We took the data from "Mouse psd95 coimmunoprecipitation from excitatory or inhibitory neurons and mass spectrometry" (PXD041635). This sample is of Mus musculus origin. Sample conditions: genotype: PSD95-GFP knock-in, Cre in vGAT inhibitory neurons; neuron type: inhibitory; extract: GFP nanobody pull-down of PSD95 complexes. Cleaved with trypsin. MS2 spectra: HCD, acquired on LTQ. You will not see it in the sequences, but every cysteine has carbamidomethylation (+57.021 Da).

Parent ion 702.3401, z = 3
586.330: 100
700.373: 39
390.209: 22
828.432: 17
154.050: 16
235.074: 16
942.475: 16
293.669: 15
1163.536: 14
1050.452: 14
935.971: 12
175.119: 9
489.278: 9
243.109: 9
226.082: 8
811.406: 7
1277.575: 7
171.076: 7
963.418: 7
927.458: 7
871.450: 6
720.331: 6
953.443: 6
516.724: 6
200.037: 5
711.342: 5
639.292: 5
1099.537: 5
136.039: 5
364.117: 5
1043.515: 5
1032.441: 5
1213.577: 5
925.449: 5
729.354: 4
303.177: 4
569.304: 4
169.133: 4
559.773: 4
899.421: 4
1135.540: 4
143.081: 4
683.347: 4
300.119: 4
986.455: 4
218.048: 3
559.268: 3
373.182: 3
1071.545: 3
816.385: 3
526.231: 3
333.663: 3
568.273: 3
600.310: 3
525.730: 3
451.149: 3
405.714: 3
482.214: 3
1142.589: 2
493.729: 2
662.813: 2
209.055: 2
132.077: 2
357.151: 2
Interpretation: SM(ox)ESLRQDSLNQNPVSQR (99%)
Elemental formula: C83H141N29O33S
Calculated mass: 2103.9967 Da
Bond coverage: 14 of 17
Protein match: Glutamate receptor ionotropic, NMDA 2A (Grin2a, P35436)
Order not fixed by the main ion series: S1-M2, L5-R6, Q7-D8
Labelled peaks:
586.330: 100 "y5"
700.373: 39 "y6"
390.209: 22 "y3"
828.432: 17 "y7"
154.050: 16 "n/a"
235.074: 16 "b2"
942.475: 16 "y8"
293.669: 15 "y5(2+)"
1163.536: 14 "b10"
1050.452: 14 "b9"
935.971: 12 "y16(2+)"
175.119: 9 "y1"
489.278: 9 "y4"
243.109: 9 "int. NQ"
226.082: 8 "n/a"
811.406: 7 "y7-NH3"
1277.575: 7 "b11"
171.076: 7 "b2-CH4SO"
963.418: 7 "b8"
927.458: 7 "y16-NH3(2+)"
871.450: 6 "y15(2+)"
720.331: 6 "b6"
953.443: 6 "n/a"
516.724: 6 "b9-H2O(2+)"
200.037: 5 "n/a"
711.342: 5 "n/a"
639.292: 5 "b11(2+)"
1099.537: 5 "b10-CH4SO"
136.039: 5 "n/a"
364.117: 5 "b3"
1043.515: 5 "n/a"
1032.441: 5 "b9-H2O"
1213.577: 5 "b11-CH4SO"
925.449: 5 "y8-NH3"
729.354: 4 "n/a"
303.177: 4 "y2"
569.304: 4 "y5-NH3"
169.133: 4 "n/a"
559.773: 4 "n/a"
899.421: 4 "b8-CH4SO"
1135.540: 4 "a10"
143.081: 4 "n/a"
683.347: 4 "y6-NH3"
300.119: 4 "b3-CH4SO"
986.455: 4 "b9-CH4SO"
218.048: 3 "n/a"
559.268: 3 "n/a"
373.182: 3 "y3-NH3"
1071.545: 3 "n/a"
816.385: 3 "n/a"
526.231: 3 "b9(2+)+i"
333.663: 3 "n/a"
568.273: 3 "n/a"
600.310: 3 "n/a"
525.730: 3 "b9(2+)"
451.149: 3 "b4"
405.714: 3 "y7-H2O(2+)"
482.214: 3 "b8(2+)"
1142.589: 2 "y10"
493.729: 2 "n/a"
662.813: 2 "n/a"
209.055: 2 "n/a"
132.077: 2 "n/a"
357.151: 2 "int. NQN"